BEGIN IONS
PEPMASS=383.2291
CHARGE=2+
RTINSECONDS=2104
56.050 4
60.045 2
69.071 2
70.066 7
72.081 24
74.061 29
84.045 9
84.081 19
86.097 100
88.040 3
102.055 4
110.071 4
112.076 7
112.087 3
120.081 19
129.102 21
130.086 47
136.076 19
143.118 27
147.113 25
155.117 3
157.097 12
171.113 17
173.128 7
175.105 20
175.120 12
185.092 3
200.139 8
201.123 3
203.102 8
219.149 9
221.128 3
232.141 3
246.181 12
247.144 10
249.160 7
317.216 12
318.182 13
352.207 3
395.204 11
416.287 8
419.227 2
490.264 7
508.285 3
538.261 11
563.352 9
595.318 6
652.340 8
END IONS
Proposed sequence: TTFVAVK, probability 99%
Chemical formula: C36H60N8O10; Calculated monoisotopic mass: 764.4432 Da; Mass error: +0.5 ppm; Bonds covered: 5 of 6; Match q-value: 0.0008; Protein's organism: Dreissena polymorpha; Precursor neutral mass: 764.444 Da; Residues the ladder does not order: none
Fragment annotation:
72.08	Imm-V
74.06	a1
84.08	Imm-K-NH3
120.08	Imm-F
129.10	y1-H2O
130.09	y1-NH3
147.11	y1
175.11	a2
185.09	b2-H2O
203.10	b2
246.18	y2
317.22	y3
318.18	internal-FVA
416.29	y4
419.23	internal-TFVA
563.35	y5

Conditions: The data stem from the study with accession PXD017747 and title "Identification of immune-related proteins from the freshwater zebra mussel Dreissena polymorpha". The specimen is from Dreissena polymorpha. Enzyme used for proteolysis: trypsin. Recorded on Q Exactive HF.